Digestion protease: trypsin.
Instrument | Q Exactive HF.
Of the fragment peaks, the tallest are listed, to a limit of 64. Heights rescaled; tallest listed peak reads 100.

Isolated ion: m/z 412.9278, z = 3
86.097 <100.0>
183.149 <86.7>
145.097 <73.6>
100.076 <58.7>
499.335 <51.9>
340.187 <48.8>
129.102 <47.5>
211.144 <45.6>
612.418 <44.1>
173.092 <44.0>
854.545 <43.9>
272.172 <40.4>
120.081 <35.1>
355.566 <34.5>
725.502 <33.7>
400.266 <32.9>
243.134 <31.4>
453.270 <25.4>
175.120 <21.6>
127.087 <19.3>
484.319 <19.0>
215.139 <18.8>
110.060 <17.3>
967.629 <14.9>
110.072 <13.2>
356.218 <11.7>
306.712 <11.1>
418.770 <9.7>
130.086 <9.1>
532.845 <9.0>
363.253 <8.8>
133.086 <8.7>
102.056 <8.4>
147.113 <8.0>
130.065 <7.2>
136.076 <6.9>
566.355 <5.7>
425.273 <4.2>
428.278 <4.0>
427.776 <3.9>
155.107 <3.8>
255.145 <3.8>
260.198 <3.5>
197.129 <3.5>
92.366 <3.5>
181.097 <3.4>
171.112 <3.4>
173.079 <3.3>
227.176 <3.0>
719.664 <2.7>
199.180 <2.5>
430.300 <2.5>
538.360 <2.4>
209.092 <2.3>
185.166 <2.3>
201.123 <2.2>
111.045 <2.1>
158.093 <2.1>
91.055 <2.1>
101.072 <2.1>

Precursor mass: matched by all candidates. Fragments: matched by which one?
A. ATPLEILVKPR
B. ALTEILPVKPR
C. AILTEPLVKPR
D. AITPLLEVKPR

A fits best. Matching b and y ions: 14 for A, 4 for B, 6 for C and 6 for D.

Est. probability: 99%
Marked peaks: L/I immonium at 86.097; int PL-CO at 183.149; a2 at 145.097; y4 at 499.335; int PLE at 340.187; int PL at 211.144; y5 at 612.418; b2 at 173.092; y7 at 854.545; y2 at 272.172; y9+++ at 355.566; y6 at 725.502; y3 at 400.266; int LE at 243.134; int PLEI at 453.270; y1 at 175.120; y8++ at 484.319; int LE-CO at 215.139; y8 at 967.629; int LEI at 356.218; y5++ at 306.712; y7-H2O++ at 418.770; y9++ at 532.845; y6++ at 363.253; E immonium at 102.056; int PLEIL at 566.355; y7++ iso1 at 428.278; y7++ at 427.776; y2-NH3 at 255.145; int IL at 227.176; int IL-CO at 199.180; y1-NH3 at 158.093